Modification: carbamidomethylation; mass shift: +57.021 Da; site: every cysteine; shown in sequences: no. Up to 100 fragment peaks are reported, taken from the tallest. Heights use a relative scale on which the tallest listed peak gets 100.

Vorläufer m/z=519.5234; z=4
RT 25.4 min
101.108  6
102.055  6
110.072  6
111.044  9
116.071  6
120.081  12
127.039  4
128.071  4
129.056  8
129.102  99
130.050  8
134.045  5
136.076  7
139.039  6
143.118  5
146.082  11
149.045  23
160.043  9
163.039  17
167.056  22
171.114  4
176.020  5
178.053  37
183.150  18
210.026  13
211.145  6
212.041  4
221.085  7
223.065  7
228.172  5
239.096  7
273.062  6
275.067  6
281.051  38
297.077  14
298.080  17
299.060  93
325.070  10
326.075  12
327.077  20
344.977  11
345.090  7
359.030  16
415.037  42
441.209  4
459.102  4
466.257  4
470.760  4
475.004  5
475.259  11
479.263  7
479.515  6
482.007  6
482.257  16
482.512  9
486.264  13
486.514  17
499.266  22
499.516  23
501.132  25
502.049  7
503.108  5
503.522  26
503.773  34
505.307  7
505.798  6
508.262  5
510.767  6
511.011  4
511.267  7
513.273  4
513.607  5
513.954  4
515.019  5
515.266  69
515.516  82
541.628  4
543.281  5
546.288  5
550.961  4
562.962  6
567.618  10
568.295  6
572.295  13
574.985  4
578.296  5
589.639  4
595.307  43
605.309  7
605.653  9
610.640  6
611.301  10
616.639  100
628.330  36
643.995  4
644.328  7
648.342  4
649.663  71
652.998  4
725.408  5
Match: KVFGRCELAAAM[Oxidation]KRHGLD, probability 0.90
Modified residues: oxidation on M12; Formula: C88H147N29O25S2; Calculated mass: 2074.0564 Da; Mass error: +3.9 ppm; Matched intensity: 30%; Protein match: Lysozyme C (LYZ, P00698); Taxon: Gallus gallus; Stretches of unproven order: G4-L8, A9-M12, K13-R14, H15-L17
Ions assigned: 134.045 -> y1, 441.209 -> y4, 725.408 -> y6, 543.281 -> y10++, 567.618 -> y15+++, 616.639 -> y16+++, 649.663 -> y17+++, 228.172 -> b2, 211.145 -> b2-NH3, 101.108 -> a1, 503.522 -> prec-CH4SO++++, 515.019 -> prec-H2O++++, 515.266 -> prec-NH3++++, 102.055 -> imm. E, 110.072 -> imm. H, 120.081 -> imm. F, 503.773 -> prec-CH4SO++++ iso1, 515.516 -> prec-NH3++++ iso1

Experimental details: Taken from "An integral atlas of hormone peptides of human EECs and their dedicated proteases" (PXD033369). Taxon: Homo sapiens. Recorded for this sample: genotype: CPE knockout. Peptides analyzed as is, no protease digest. Instrument: Orbitrap Exploris 480.